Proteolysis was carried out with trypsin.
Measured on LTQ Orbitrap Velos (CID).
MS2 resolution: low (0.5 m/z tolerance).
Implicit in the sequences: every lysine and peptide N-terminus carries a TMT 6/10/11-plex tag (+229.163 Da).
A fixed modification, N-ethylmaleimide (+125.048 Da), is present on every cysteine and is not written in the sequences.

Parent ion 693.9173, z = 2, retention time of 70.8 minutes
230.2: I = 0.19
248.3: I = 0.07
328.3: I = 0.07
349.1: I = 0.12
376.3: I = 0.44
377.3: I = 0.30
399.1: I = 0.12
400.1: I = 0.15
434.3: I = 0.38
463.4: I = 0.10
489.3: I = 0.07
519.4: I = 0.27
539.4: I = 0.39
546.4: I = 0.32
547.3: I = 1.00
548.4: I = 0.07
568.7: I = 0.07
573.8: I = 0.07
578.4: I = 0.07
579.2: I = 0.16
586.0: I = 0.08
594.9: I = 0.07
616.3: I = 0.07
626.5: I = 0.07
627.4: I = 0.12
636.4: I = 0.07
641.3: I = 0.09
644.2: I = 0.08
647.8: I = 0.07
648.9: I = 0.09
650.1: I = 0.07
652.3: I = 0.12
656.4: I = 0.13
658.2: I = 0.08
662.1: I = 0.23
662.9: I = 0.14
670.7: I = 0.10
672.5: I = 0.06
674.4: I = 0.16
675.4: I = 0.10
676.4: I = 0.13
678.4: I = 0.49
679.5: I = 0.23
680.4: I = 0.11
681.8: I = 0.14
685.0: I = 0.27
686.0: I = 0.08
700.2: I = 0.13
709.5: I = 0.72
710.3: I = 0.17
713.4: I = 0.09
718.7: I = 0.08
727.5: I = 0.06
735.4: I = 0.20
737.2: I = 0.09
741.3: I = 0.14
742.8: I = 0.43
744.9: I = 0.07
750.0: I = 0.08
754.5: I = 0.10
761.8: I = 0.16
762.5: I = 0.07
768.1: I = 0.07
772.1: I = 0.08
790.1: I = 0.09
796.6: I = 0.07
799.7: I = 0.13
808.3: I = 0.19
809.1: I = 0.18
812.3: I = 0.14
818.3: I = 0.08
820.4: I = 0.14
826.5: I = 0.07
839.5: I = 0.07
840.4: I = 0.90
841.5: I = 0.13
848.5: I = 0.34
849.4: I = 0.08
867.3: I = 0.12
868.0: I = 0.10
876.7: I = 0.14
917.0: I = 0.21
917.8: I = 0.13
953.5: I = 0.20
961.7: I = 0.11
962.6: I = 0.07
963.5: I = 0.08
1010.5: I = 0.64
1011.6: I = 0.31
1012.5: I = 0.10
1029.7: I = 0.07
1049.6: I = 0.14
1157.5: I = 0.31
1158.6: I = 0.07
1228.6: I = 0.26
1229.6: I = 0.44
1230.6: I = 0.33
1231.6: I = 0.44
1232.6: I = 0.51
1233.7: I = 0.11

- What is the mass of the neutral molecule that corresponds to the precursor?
  Neutral mass: 1385.820 Da; formula: (m/z − 1.00728) × 2.

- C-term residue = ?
  K, that is, lysine.

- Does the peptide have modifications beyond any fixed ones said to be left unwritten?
  No reportable modification.

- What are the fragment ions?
  y1+: 376.3
b2+: 434.3
a3+: 519.4
y2+: 539.4
b3+: 547.3
b3+ M+1: 548.4
y3+: 652.3
b4+: 678.4
b4+ M+1: 679.5
precursor-H2O++: 685.0
y4+: 709.5
y4+ M+1: 710.3
b5+: 735.4
y5+: 840.4
y5+ M+1: 841.5
b6+: 848.5
b6+ M+1: 849.4
y6+: 953.5
y7+: 1010.5

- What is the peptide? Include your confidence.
  FGIMGLYK
Est. probability: 99%